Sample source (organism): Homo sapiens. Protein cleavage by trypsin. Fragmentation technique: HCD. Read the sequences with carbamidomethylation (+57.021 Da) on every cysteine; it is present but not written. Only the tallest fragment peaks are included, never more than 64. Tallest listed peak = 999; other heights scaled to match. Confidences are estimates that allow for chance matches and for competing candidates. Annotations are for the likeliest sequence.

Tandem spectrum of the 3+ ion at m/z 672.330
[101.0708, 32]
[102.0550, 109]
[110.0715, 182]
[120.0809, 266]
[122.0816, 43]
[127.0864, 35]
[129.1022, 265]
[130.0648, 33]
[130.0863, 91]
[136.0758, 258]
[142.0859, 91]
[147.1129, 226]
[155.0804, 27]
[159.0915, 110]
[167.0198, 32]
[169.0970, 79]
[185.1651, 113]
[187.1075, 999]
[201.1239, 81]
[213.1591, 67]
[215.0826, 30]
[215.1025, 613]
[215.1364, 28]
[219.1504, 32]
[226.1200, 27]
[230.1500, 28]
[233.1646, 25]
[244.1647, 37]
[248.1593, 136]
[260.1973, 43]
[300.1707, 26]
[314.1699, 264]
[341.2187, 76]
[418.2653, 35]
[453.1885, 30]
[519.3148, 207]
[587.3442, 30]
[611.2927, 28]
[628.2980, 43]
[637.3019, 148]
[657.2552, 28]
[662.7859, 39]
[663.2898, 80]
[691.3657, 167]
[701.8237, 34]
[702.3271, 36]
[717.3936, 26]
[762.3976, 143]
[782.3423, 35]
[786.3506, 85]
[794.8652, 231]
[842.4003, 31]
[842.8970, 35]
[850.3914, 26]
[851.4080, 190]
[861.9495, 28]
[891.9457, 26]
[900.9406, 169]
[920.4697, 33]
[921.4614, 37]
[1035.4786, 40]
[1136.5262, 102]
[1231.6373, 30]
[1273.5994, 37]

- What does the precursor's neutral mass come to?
  2013.968 Da, obtained as 3 × (m/z − 1.00728).

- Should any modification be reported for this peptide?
  No modifications to list.

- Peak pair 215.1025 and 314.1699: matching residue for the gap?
  A difference of 99.0674 is observed; it matches valine (V), residue mass 99.0684.

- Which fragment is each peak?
  y1 (147.1129) | y2 (248.1593) | y4 (418.2653) | y5 (519.3148) | y7 (691.3657) | y8 (762.3976) | y10 (920.4697) | y12 (1136.5262) | y13 (1273.5994) | y13^2+ (637.3019) | y14^2+ (701.8237) | y15^2+ (794.8652) | y16^2+ (851.4080) | y17^2+ (900.9406) | b2 (215.1025) | b3 (314.1699) | y1-H2O (129.1022) | y1-NH3 (130.0863) | y2-H2O (230.1500) | y4-NH3^2+ (201.1239) | y13-H2O^2+ (628.2980) | y15-NH3^2+ (786.3506) | y16-H2O^2+ (842.4003) | y16-NH3^2+ (842.8970) | y17-H2O^2+ (891.9457) | a2 (187.1075) | int. VI-CO (185.1651) | int. VI (213.1591) | int. IT (215.1364) | int. IW (300.1707) | int. WEH (453.1885) | immonium E (102.0550) | immonium H (110.0715) | immonium W (159.0915) | y14^2+ iso1 (702.3271)

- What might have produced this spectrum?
  DVVIWEHTDSAAGDTGITK [99%]

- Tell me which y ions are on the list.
  y1, y2, y4, y5, y7, y8, y10, y12, y13, y14, y15, y16 and y17.